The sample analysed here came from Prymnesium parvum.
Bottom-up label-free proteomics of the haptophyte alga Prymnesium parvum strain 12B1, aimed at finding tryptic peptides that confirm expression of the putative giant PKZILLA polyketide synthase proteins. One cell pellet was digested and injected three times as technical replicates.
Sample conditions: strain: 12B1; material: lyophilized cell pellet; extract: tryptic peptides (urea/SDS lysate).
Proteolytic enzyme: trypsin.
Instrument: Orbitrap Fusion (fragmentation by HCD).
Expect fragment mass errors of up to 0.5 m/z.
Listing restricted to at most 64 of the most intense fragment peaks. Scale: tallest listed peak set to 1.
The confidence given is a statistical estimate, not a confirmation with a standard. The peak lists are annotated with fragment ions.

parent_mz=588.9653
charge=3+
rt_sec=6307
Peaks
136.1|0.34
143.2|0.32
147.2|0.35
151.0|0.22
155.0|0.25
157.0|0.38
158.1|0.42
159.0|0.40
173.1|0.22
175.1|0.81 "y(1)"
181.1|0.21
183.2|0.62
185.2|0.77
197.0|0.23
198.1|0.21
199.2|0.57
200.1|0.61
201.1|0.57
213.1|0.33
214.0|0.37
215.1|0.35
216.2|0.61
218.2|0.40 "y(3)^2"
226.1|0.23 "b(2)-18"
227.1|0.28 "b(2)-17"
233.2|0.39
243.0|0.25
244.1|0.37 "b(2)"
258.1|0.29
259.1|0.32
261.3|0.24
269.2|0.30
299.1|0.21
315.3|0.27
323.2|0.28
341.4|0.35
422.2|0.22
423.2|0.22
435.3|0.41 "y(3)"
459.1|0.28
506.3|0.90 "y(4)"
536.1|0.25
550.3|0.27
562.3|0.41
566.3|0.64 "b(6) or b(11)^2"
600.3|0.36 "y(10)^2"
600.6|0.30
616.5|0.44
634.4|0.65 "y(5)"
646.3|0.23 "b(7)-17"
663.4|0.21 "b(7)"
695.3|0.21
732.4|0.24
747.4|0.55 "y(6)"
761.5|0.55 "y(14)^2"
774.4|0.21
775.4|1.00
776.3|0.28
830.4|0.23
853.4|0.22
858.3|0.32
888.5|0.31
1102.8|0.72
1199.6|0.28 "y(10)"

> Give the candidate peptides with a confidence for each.
NEPPAGPPEEIQALFR, 0.99

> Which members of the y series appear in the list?
y1, y3, y4, y5, y6, y10 and y14.

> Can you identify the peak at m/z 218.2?
The identity of the m/z 218.2 peak is y(3)^2: the last 3 residues (LFR), charge 2+.

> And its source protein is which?
J domain-containing protein (AB1Y20_019607, A0AB34JWD4), residues 60 to 75.